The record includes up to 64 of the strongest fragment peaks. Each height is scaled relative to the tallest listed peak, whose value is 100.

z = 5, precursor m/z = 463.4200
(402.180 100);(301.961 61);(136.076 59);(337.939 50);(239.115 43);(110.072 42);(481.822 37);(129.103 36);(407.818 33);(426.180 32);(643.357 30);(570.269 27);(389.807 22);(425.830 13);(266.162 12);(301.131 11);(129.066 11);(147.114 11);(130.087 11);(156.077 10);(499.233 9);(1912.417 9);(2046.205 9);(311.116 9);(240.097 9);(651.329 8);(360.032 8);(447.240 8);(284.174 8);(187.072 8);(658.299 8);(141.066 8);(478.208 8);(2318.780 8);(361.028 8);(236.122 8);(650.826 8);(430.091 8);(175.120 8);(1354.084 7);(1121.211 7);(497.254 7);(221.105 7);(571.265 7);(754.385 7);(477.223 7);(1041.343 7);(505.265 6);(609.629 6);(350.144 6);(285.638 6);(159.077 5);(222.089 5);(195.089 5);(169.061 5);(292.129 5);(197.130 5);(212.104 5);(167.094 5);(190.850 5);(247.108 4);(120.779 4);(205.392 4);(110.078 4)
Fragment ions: 402.180 -> b3, 136.076 -> immonium Y, 239.115 -> b2, 110.072 -> immonium H, 129.103 -> y1-H2O, 643.357 -> y5, 570.269 -> b5, 266.162 -> y2-H2O, 301.131 -> internal HY, 147.114 -> y1, 130.087 -> y1-NH3, 499.233 -> b4, 651.329 -> y10^2 M+1, 447.240 -> y3, 284.174 -> y2, 187.072 -> internal Q[+0.9840]G, 650.826 -> y10^2, 497.254 -> internal PVYH, 221.105 -> b2-H2O, 754.385 -> y6-NH3, 505.265 -> y8^2, 285.638 -> b5^2, 159.077 -> internal Q[+0.9840]G-CO, 292.129 -> internal YQ, 197.130 -> internal PV
Assignment: THYPAQQ[+0.9840]GEYQTHQPVYHK (40%) / THYPAQ[+0.9840]QGEYQTHQPVYHK (30%) / THYPAQQGEYQ[+0.9840]THQPVYHK (15%) / THYPAQQGEYQTHQPVYHK as its M+1 isotope (5%)
Protein: BAG family molecular chaperone regulator 3 (BAG3, O95817); Protein positions: 231-249; Observed mass: 2312.064 Da

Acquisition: Biological source: Homo sapiens. Enzymatic digestion was performed using trypsin. Which fragmentation method? HCD.